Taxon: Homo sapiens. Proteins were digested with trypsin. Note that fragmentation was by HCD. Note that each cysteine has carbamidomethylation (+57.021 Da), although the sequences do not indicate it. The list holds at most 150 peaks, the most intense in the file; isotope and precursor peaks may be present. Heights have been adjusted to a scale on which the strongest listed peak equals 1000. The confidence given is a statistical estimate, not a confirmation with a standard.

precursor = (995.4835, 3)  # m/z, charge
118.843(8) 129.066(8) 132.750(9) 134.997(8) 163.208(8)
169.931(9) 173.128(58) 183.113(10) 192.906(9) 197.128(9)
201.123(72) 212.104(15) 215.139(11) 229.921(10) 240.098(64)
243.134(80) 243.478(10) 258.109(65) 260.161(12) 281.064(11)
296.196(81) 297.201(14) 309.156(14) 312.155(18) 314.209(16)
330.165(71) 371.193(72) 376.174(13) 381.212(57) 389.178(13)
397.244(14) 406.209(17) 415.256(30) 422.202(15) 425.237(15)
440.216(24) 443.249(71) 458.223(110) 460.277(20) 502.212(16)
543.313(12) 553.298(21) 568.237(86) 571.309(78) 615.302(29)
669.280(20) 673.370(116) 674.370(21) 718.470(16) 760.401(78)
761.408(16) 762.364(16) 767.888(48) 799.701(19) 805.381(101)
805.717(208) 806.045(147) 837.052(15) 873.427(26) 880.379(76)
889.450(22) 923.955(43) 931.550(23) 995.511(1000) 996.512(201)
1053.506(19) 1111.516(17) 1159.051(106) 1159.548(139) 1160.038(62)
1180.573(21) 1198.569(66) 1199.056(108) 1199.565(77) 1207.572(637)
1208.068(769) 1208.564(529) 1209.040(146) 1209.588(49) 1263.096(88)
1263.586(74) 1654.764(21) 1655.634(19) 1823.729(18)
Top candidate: ISLEQPPNGSDTPNPEKYQESPGIQMK, 99%
Elemental formula: C128H202N34O46S; Matched intensity: 61%; Protein match: Probable ATP-dependent RNA helicase DDX20 (DDX20, Q9UHI6); Organism: Homo sapiens; Neutral mass: 2983.429 Da; Stretches of unproven order: I1-S2, P7-N8, G9-D11, P13-N14, P15-K17, Y18-Q19, P22-I24, Q25-K27
Identified fragments: 406.209 y3+, 673.370 y6+, 760.401 y7+, 889.450 y8+, 1180.573 y10+, 767.888 y13++, 873.427 y15++, 923.955 y16++, 1053.506 y19++, 1159.051 y21++, 1207.572 y22++, 201.123 b2+, 314.209 b3+, 443.249 b4+, 571.309 b5+, 389.178 y3-NH3+, 1198.569 y22-H2O++, 1199.056 y22-NH3++, 1263.096 y23-NH3++, 183.113 b2-H2O+, 296.196 b3-H2O+, 425.237 b4-H2O+, 553.298 b5-H2O+, 173.128 a2+, 415.256 a4+, 543.313 a5+, 212.104 internal PN, 215.139 internal LE-CO, 240.098 internal EQ-H2O, 243.134 internal LE, 258.109 internal EQ, 309.156 internal PPN, 312.155 internal SLE-H2O, 330.165 internal SLE, 371.193 internal LEQ, 458.223 internal SLEQ, 568.237 internal PPNGSD, 297.201 b3-H2O+ isotope, 674.370 y6+ isotope, 761.408 y7+ isotope, 1159.548 y21++ isotope, 1199.565 y22-NH3++ isotope, 1208.068 y22++ isotope, 1208.564 y22++ 2nd isotope